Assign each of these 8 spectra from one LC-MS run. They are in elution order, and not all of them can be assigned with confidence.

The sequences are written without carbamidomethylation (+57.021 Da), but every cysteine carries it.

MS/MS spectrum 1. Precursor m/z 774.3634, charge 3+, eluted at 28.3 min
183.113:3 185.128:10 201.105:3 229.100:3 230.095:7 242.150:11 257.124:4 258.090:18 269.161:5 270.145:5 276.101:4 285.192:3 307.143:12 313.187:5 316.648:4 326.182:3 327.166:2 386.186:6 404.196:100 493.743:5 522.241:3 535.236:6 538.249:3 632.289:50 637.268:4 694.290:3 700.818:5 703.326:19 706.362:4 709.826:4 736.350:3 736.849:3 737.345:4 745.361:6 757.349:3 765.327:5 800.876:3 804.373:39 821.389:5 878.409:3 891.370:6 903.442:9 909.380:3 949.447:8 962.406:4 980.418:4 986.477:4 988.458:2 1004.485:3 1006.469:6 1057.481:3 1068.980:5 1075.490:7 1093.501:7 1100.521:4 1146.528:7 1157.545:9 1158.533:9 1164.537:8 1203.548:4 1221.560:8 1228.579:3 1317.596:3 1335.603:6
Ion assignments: 307.143 [y2], 404.196 [y3], 535.236 [y4], 632.289 [y5], 316.648 [y5++], 703.326 [y6], 804.373 [y7], 903.442 [y8], 986.477 [y9], 493.743 [y9++], 1100.521 [y10], 1157.545 [y11], 1228.579 [y12], 1068.980 [y22++], 185.128 [b2], 242.150 [b3], 313.187 [b4], 706.362 [b7], 821.389 [b8], 878.409 [b9], 949.447 [b10], 1006.469 [b11], 1093.501 [b12], 1164.537 [b13], 1221.560 [b14], 1335.603 [b15], 709.826 [b16++], 386.186 [y3-H2O], 988.458 [b11-H2O], 1075.490 [b12-H2O], 538.249 [b12-H2O++], 1146.528 [b13-H2O], 1203.548 [b14-H2O], 1317.596 [b15-H2O], 700.818 [b16-H2O++], 800.876 [b18-H2O++], 285.192 [a4], 183.113 [int(T[Dehydrated]V)], 201.105 [int(PM-CO)], 229.100 [int(PM)], 230.095 [int(PC-CO)], 257.124 [int(QQ)], 258.090 [int(PC)], 270.145 [int(TAP)]
Candidate: ALGAQQHDGAGSAGNT[Dehydrated]VTAPMPCK 85%
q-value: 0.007; Taxon: Chaetomium thermophilum

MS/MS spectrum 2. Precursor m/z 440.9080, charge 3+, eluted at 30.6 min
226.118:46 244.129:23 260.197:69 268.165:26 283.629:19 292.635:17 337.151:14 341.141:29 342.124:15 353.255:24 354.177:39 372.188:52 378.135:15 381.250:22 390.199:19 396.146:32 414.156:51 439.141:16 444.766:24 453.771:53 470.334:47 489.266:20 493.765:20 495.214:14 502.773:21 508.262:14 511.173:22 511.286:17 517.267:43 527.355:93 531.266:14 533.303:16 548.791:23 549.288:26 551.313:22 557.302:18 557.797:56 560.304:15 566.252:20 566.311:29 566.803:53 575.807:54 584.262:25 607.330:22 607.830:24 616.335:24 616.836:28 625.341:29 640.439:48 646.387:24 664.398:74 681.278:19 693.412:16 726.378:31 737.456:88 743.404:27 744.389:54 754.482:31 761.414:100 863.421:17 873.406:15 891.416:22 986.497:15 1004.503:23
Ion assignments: 260.197 [y2], 470.334 [y4], 527.355 [y5], 640.439 [y6], 754.482 [y7], 511.286 [y9++], 575.807 [y10++], 625.341 [y11++], 439.141 [b4], 681.278 [b6], 341.141 [b6++], 531.266 [b10++], 737.456 [y7-NH3], 502.773 [y9-NH3++], 566.803 [y10-H2O++], 616.335 [y11-H2O++], 268.165 [int(IGP)], 381.250 [int(IGPL)], 495.214 [int(D[Cation:Al]KNI)], 511.173 [int(ED[Cation:Al]KN)], 616.836 [y11-H2O++ isotope]
Candidate: AVEDKNIGPLIK with an aluminium ion in place of three protons (+23.958 Da) (unlocalised) 90%
Taxon: Chaetomium thermophilum

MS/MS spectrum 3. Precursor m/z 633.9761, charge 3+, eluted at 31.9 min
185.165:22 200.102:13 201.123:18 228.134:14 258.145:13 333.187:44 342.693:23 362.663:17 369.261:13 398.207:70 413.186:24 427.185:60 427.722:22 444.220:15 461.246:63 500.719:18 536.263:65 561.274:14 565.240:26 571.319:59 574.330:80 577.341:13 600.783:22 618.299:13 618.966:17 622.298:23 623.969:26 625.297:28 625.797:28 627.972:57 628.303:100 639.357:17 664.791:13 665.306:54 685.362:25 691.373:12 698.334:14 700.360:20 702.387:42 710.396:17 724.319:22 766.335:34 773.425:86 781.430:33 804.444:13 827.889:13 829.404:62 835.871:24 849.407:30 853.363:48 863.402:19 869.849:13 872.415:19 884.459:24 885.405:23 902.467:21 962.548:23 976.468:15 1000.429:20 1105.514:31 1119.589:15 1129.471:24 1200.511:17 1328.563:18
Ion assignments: 333.187 [y3], 461.246 [y4], 574.330 [y5], 702.387 [y6], 773.425 [y7], 536.263 [y9++], 600.783 [y10++], 665.306 [y11++], 766.335 [y13++], 369.261 [b3], 571.319 [b5], 700.360 [b6], 829.404 [b7], 976.468 [b8], 827.889 [b14++], 863.402 [b15++], 444.220 [y4-NH3], 685.362 [y6-NH3], 342.693 [y6-H2O++], 835.871 [y14-NH3++], 885.405 [y15-NH3++], 185.165 [a2], 627.972 [parent-H2O+++], 628.303 [parent-NH3+++], 200.102 [int(AQ)]
Candidate: IVRSDEEFEAQIQSAR + a sodium ion in place of a proton (+21.982 Da) (site open) 90%
Taxon: Chaetomium thermophilum

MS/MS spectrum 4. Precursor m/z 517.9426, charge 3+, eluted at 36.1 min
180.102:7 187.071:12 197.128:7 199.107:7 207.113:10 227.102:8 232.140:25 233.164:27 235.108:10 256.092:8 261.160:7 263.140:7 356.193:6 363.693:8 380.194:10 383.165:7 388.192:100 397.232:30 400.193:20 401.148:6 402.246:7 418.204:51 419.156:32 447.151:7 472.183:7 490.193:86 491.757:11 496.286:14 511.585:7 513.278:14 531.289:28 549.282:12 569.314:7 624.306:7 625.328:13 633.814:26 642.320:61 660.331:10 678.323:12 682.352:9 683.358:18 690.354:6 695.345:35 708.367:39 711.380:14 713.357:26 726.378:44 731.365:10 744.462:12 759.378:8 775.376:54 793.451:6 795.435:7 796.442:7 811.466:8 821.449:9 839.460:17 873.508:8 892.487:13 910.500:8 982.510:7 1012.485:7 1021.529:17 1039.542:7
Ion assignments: 232.140 [y2], 418.204 [y4], 531.289 [y5], 642.320 [y6], 713.357 [y7], 496.286 [b4], 625.328 [b5], 726.378 [b6], 363.693 [b6++], 839.460 [b7], 910.500 [b8], 1021.529 [b9], 400.193 [y4-H2O], 513.278 [y5-H2O], 624.306 [y6-H2O], 695.345 [y7-H2O], 708.367 [b6-H2O], 821.449 [b7-H2O], 892.487 [b8-H2O], 811.466 [a7], 683.358 [int(PIEETL)]
Candidate: RPIEETLAE[Dehydrated]IGEGR 65%; else RPIEETLAEIGE[Dehydrated]GR 20%
Same sequence; the site is what is uncertain.
Taxon: Chaetomium thermophilum

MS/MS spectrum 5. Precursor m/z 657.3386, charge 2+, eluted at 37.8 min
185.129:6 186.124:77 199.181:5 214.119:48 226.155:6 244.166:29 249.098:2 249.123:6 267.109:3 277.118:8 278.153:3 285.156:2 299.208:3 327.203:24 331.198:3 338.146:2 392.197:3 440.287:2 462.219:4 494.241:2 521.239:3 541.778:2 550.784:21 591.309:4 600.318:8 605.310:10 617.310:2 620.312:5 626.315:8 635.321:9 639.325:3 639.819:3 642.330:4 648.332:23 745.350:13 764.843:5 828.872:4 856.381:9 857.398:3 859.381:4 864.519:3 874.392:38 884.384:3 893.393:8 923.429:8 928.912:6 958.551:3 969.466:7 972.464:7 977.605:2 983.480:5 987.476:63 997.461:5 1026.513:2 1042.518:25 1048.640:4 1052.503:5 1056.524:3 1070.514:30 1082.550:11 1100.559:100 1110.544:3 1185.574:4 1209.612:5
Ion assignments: 244.166 [y2], 331.198 [y3], 874.392 [y8], 987.476 [y9], 494.241 [y9++], 1100.559 [y10], 550.784 [y10++], 600.318 [y11++], 214.119 [b2], 327.203 [b3], 440.287 [b4], 591.309 [b5], 983.480 [b9], 1070.514 [b10], 226.155 [y2-H2O], 856.381 [y8-H2O], 969.466 [y9-H2O], 1082.550 [y10-H2O], 541.778 [y10-H2O++], 1052.503 [b10-H2O], 186.124 [a2], 299.208 [a3], 1042.518 [a10], 648.332 [parent-H2O++], 249.123 [int(TF)]
Candidate: NVLIESTFGSPK with a sodium ion in place of a proton (+21.982 Da) (unlocalised) 90%
Taxon: Chaetomium thermophilum

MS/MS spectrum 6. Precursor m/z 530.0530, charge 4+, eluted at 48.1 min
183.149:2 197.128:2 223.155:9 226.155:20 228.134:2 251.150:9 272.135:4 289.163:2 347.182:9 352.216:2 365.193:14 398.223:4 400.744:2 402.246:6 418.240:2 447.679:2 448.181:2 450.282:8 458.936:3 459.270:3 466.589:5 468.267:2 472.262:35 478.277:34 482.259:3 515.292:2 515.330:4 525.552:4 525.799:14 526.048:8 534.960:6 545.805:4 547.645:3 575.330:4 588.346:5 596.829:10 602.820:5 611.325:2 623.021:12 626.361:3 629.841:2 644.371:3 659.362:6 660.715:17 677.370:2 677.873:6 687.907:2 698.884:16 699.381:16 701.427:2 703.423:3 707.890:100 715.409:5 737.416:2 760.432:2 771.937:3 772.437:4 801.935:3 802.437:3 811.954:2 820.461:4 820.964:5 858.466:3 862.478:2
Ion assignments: no ion series assigned
Candidate: unknown

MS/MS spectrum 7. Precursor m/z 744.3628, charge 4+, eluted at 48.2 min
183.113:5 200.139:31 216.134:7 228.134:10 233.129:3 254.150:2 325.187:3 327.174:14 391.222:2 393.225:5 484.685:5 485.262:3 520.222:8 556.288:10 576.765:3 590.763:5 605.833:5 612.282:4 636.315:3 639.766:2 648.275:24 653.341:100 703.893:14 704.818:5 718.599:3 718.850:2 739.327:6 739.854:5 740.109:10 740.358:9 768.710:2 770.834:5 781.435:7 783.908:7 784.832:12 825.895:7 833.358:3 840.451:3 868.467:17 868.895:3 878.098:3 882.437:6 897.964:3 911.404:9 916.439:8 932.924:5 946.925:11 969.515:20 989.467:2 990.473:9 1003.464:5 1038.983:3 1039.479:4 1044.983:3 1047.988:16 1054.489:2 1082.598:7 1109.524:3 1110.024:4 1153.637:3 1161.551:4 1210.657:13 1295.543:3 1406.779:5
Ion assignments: 393.225 [y3], 556.288 [y4], 653.341 [y5], 327.174 [y5++], 781.435 [y6], 391.222 [y6++], 868.467 [y7], 969.515 [y8], 485.262 [y8++], 1082.598 [y9], 1153.637 [y10], 1210.657 [y11], 605.833 [y11++], 1406.779 [y13], 703.893 [y13++], 783.908 [y14++], 840.451 [y15++], 897.964 [y16++], 878.098 [y24+++], 916.439 [y25+++], 228.134 [b2], 1295.543 [b12], 1161.551 [b22++], 636.315 [y5-NH3], 200.139 [a2], 739.854 [parent-H2O++++], 740.109 [parent-NH3++++], 216.134 [int(SK)], 254.150 [int(PVG)], 325.187 [int(PVGA)], 740.358 [parent-NH3++++ isotope]
Candidate: NLDSELSGNVIDLCPVGALTSKPYAFR, carrying a calcium ion in place of two protons (+37.947 Da) at an undetermined site 90%
Taxon: Chaetomium thermophilum

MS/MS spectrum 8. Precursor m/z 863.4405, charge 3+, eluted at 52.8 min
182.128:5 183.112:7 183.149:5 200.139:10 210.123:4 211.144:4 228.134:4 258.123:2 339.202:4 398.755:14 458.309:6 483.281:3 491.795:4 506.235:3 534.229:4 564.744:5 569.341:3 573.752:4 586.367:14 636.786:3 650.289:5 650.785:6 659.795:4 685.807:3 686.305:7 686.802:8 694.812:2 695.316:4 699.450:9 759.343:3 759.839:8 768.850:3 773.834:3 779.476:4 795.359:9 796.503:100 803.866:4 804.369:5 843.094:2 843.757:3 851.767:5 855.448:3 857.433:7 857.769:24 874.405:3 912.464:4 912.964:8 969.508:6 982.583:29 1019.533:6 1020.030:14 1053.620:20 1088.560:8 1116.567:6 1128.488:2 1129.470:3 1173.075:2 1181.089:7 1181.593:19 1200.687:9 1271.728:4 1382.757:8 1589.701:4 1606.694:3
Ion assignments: 458.309 [y4], 586.367 [y5], 699.450 [y6], 796.503 [y7], 398.755 [y7++], 982.583 [y8], 491.795 [y8++], 1053.620 [y9], 1200.687 [y10], 1271.728 [y11], 912.464 [y16++], 1019.533 [y18++], 1116.567 [y20++], 1181.089 [y21++], 228.134 [b2], 694.812 [b13++], 803.866 [b15++], 569.341 [y5-NH3], 779.476 [y7-NH3], 483.281 [y8-NH3++], 210.123 [b2-H2O], 534.229 [b5-NH3], 650.289 [b12-H2O++], 650.785 [b12-NH3++], 685.807 [b13-H2O++], 686.305 [b13-NH3++], 759.343 [b14-H2O++], 759.839 [b14-NH3++], 1589.701 [b15-NH3], 795.359 [b15-NH3++], 200.139 [a2], 857.433 [parent-H2O+++], 857.769 [parent-NH3+++], 183.149 [int(PI-CO)], 211.144 [int(PI)], 258.123 [int(AW)], 339.202 [int(PIQ)], 686.802 [b13-NH3++ isotope], 695.316 [b13++ isotope], 804.369 [b15++ isotope], 912.964 [y16++ isotope], 1020.030 [y18++ isotope]
Candidate: QVEGHTICALGEAFAWPIQGLIR with a sodium ion in place of a proton (+21.982 Da); the site is not settled 90%
Taxon: Chaetomium thermophilum

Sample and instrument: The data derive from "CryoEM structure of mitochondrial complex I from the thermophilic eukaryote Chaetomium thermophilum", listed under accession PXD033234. Sample source (organism): Thermochaetoides thermophila. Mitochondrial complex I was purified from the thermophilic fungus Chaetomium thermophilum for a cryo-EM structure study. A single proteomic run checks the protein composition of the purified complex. Sample conditions: material: purified mitochondrial complex I. Peptides were generated by digestion with trypsin. Spectra were recorded on Orbitrap Fusion Lumos using HCD fragmentation.